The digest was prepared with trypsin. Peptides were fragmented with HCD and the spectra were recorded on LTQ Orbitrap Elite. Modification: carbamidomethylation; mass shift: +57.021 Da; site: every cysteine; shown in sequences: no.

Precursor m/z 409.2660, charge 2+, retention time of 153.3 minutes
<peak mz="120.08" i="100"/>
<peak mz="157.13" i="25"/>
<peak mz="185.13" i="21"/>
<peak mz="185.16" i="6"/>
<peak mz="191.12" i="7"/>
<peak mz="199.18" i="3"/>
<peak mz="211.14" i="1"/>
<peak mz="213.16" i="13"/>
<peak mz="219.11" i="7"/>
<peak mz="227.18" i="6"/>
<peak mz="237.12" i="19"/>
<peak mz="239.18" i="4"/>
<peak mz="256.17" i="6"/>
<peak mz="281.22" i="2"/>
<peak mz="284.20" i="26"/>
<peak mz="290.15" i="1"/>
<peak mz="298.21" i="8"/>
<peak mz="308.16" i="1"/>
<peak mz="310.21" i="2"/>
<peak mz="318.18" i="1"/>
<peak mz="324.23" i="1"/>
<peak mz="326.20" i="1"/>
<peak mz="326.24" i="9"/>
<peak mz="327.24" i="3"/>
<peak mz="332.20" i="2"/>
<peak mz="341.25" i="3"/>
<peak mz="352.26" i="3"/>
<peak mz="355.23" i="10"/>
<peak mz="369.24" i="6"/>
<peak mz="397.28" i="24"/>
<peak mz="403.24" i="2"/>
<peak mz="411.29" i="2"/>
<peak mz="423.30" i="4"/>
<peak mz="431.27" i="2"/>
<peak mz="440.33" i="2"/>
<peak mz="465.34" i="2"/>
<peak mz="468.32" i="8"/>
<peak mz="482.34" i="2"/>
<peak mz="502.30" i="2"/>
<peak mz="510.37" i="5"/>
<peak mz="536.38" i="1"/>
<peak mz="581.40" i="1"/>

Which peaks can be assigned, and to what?
| m/z | ion |
|---|---|
| 237.12 | y2+ |
| 308.16 | y3+ |
| 185.13 | b2+ |
| 284.20 | b3+ |
| 397.28 | b4+ |
| 510.37 | b5+ |
| 581.40 | b6+ |
| 219.11 | y2-H2O+ |
| 290.15 | y3-H2O+ |
| 403.24 | y4-H2O+ |
| 157.13 | a2+ |
| 185.16 | internal-LV-CO |
| 199.18 | internal-LI-CO |
| 213.16 | internal-LV |
| 227.18 | internal-LI |
| 298.21 | internal-LIA |
| 326.24 | internal-LVL |
| 332.20 | internal-IAF |
| 120.08 | imm(F) |

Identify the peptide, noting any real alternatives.
1) ALVLIAFA	good, 90%

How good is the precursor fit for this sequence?
Theoretical m/z 409.2627; mass error +8.0 ppm.

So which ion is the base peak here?
The ion imm(F) accounts for m/z 120.08: the immonium ion of phenylalanine.

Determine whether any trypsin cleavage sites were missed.
Missed cleavages: none.

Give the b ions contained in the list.
b2, b3, b4, b5 and b6.